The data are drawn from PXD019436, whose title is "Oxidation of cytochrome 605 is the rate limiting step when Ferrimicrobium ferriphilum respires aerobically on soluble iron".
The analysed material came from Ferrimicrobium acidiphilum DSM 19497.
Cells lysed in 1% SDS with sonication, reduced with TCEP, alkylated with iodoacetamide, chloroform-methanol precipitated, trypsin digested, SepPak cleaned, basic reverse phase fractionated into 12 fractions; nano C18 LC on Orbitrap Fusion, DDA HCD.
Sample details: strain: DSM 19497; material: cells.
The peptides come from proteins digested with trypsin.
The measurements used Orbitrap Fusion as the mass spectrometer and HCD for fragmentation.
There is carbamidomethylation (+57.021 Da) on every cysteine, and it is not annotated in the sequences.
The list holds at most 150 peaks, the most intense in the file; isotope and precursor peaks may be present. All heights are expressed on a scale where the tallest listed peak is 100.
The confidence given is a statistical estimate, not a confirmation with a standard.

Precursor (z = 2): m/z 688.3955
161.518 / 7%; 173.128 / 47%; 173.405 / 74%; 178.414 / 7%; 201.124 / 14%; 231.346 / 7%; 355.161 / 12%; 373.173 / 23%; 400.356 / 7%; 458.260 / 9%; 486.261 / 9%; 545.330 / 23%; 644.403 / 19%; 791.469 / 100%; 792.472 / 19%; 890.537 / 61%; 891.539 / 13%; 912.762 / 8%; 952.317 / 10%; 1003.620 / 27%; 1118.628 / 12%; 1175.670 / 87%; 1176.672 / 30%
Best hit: SLGN(+0.98)LVFVGDLLK
Probability correct: 95%
Monoisotopic mass: 1374.7759 Da | Precursor mass error: +0.4 ppm | Explained intensity: 79% | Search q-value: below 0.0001 | From protein: L-cysteine:1D-myo-inositol 2-amino-2-deoxy-alpha-D-glucopyranoside ligase (mshC, A0A0D8FY50) | Protein positions: 270-282
Matched peaks: 791.469 -> y7; 1175.670 -> y11; 890.537 -> y8; 173.128 -> a2; 1176.672 -> y11 13C; 1003.620 -> y9; 545.330 -> y5; 373.173 -> b4; 644.403 -> y6; 792.472 -> y7 13C; 201.124 -> b2; 891.539 -> y8 13C; 355.161 -> b4-H2O; 486.261 -> b5; 458.260 -> a5